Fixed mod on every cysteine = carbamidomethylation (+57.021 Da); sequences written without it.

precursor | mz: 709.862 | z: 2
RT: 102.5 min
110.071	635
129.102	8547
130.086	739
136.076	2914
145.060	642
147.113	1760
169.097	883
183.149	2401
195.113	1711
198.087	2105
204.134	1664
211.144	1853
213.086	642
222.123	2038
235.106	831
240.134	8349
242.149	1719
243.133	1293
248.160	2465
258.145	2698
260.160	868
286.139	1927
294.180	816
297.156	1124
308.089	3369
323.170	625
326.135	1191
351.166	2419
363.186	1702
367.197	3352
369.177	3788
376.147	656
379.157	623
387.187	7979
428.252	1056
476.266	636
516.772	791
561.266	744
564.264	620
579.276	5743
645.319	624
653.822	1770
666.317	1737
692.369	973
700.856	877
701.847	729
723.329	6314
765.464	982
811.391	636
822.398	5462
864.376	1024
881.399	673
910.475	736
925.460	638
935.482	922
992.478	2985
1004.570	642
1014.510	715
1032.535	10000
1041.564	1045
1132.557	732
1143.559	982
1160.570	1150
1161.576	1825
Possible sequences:
1) EKEPIVGSPDYGK (confidence 0.99)
Theoretical neutral mass: 1417.7089 Da; Matched intensity: 63%; Neutral mass: 1417.709 Da; Residues whose order the peaks leave open: E1-K2, G7-S8, P9-D10
Interpreted peaks: 147.113 -> y1; 204.134 -> y2; 367.197 -> y3; 579.276 -> y5; 723.329 -> y7; 822.398 -> y8; 935.482 -> y9; 1032.535 -> y10; 516.772 -> y10²⁺; 1161.576 -> y11; 258.145 -> b2; 387.187 -> b3; 129.102 -> y1-H2O; 130.086 -> y1-NH3; 561.266 -> y5-H2O; 1143.559 -> y11-H2O; 240.134 -> b2-H2O; 369.177 -> b3-H2O; 700.856 -> prec-H2O²⁺; 145.060 -> internal GS; 183.149 -> internal PI-CO; 211.144 -> internal PI; 213.086 -> internal PD; 376.147 -> internal PDY; 136.076 -> Y immonium

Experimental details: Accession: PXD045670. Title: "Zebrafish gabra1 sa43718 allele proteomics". organism=Danio rerio. Experimental condition: material: whole brain homogenate. The peptides come from proteins digested with trypsin. Acquisition was done on Q Exactive.